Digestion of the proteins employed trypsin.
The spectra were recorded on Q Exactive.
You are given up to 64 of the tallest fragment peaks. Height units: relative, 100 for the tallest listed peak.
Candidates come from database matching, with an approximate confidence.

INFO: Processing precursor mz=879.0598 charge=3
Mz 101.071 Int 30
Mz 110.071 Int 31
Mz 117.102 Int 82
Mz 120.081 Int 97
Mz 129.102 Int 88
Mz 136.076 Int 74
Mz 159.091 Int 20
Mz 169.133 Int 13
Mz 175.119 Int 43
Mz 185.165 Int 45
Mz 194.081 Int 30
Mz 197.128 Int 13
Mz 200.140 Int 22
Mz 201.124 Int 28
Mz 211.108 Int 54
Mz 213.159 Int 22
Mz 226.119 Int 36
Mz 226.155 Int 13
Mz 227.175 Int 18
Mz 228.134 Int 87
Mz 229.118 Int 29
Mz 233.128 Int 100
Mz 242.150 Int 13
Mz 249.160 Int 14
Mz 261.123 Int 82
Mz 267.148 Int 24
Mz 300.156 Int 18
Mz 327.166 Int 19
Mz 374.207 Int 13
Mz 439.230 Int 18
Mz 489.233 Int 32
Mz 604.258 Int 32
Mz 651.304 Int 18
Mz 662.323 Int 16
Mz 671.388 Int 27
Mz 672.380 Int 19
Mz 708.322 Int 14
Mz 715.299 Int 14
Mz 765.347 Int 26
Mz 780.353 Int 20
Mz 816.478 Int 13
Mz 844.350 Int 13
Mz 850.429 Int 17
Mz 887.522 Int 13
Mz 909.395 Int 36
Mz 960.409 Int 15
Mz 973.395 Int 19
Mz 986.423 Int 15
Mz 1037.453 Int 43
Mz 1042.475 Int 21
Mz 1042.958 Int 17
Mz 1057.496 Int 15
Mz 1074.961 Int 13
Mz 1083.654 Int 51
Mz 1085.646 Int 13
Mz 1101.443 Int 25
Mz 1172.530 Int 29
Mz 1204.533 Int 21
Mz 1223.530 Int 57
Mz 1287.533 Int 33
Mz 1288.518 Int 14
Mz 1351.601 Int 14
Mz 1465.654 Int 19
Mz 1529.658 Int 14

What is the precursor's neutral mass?
The value is 2634.158 Da, the product of (m/z − 1.00728) and 3.

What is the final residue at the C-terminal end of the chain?
Arginine, symbol R.

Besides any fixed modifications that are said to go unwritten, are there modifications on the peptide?
Yes, record oxidation on M16.

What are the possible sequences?
1) VQPYLDDFQNKWQEEM[+15.9949]ETYR (confidence 90%)

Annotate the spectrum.
101.071	immonium Q
120.081	immonium F
136.076	immonium Y
159.091	immonium W
175.119	y1
200.140	a2
211.108	b2-NH3
228.134	b2
374.207	int(PYL)
439.230	y3
489.233	int(PYLD)
604.258	int(PYLDD)
708.322	y10²⁺
715.299	y5
765.347	y11²⁺
780.353	y6-CH4SO
844.350	y6
909.395	y7-CH4SO
960.409	y14²⁺
973.395	y7
1037.453	y8-CH4SO
1101.443	y8
1172.530	y18-CH4SO²⁺
1204.533	y18²⁺
1223.530	y9-CH4SO
1287.533	y9
1529.658	y11

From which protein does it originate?
Apolipoprotein A-I (APOA1, P18648), residues 120 to 139 (not unique: other genes encoding it, 2).